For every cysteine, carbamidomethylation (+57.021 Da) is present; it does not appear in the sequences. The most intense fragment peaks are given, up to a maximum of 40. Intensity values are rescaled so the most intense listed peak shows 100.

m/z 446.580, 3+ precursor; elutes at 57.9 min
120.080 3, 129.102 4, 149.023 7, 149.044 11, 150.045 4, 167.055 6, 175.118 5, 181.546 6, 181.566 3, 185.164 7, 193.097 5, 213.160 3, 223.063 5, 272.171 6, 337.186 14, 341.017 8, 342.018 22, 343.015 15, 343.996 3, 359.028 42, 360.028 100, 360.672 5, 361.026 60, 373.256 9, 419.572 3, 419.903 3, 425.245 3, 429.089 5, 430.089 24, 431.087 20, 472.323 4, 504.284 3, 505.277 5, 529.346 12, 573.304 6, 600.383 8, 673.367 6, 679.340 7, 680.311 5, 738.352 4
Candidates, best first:
* KEVFSM[+15.9949]AGVVVR (confidence 90%)
Modified residues: oxidation on M6; Molecular formula: C59H100N16O17S; Calculated mass: 1336.7173 Da; Share of listed intensity explained: 13%; Backbone bonds with an ion: 6 of 11; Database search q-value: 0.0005; Source protein: Heterogeneous nuclear ribonucleoprotein M (Hnrnpm, Q9D0E1); Species: Mus musculus; Specificity: one end was not made by the enzyme
Peak labels: 175.118 = y1; 373.256 = y3; 472.323 = y4; 529.346 = y5; 600.383 = y6; 504.284 = b4; 738.352 = b6; 573.304 = b5-H2O; 360.672 = b6-H2O 2+; 425.245 = parent-CH4SO 3+; 120.080 = imm(F)

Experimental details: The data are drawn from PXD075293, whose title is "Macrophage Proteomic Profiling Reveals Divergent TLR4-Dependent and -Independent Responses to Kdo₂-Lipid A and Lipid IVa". Sample organism: Mus musculus. Recorded for this sample: strain: immortalized bone-marrow-derived macrophages (iBMDM); material: cells; genotype: AOAH knockout; treatment: Pam3CSK4 priming then transfected Kdo2-lipid A (double stimulation); time: 6 h priming then 24 h transfection. Enzyme: trypsin. Instrument: LTQ Orbitrap Elite (fragmentation by HCD).